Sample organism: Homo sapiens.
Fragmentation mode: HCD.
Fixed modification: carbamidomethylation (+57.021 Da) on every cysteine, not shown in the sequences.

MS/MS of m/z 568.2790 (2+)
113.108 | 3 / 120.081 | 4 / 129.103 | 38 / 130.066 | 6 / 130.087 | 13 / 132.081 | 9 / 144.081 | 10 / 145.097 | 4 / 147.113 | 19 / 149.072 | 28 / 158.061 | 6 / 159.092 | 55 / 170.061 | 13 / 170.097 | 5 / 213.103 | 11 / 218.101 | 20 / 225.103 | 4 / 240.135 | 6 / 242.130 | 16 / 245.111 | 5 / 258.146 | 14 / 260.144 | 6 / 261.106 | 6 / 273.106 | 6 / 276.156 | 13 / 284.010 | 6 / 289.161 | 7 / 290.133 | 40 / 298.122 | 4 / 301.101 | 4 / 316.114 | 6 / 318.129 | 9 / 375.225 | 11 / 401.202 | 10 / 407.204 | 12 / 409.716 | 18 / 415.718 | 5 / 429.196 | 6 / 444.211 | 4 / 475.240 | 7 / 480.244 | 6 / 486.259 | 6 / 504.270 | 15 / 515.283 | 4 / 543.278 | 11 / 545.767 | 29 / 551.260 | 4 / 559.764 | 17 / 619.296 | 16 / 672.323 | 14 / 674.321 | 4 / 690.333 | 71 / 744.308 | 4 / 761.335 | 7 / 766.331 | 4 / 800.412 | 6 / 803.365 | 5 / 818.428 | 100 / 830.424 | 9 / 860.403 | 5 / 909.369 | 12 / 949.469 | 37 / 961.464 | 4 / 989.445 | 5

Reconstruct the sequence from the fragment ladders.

In neutral form, the 2+ precursor at m/z 568.2790 has a mass of 1134.543 Da.

Starting from water plus a proton (19.018), the y series reads from the C-terminus:
y1 147.113: +128.095 = K
y2 276.156: +129.043 = E
y3 375.225: +99.069 = V
y4 504.270: +129.045 = E
y5 619.296: +115.026 = D
y6 690.333: +71.037 = A
y7 818.428: +128.095 = K
y8 949.469: +131.041 = M
Difference between MH+ and the last y ion: 186.08 = W

The b ladder begins at 1.007 (a proton) and is read from the N-terminus:
b2 318.129: +317.122 = perhaps M + W (order unknown)
b(n) 761.335: +443.206 = a gap, not read here
b(n) 860.403: +99.068 = V
b(n) 989.445: +129.042 = E
Step from the last b ion to MH+ less water: 128.10 = K

The spectrum matches WMKADEVEK, whose calculated mass is 1134.538 Da.

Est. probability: 99%
Assignments: y1-H2O 129.103; y1-NH3 130.087; y1 147.113; Imm-W 159.092; y2-H2O 258.146; internal MK 260.144; y2 276.156; a2 290.133; internal ADE 316.114; b2 318.129; y3 375.225; y7-NH3++ 401.202; y7++ 409.716; b3-NH3 429.196; internal KADE 444.211; y8++ 475.240; y4-H2O 486.259; y4 504.270; precursor-NH3++ 559.764; y5 619.296; y6-H2O 672.323; y6 690.333; b6-NH3 744.308; b6 761.335; y7-H2O 800.412; y7 818.428; b7 860.403; y8 949.469; b8 989.445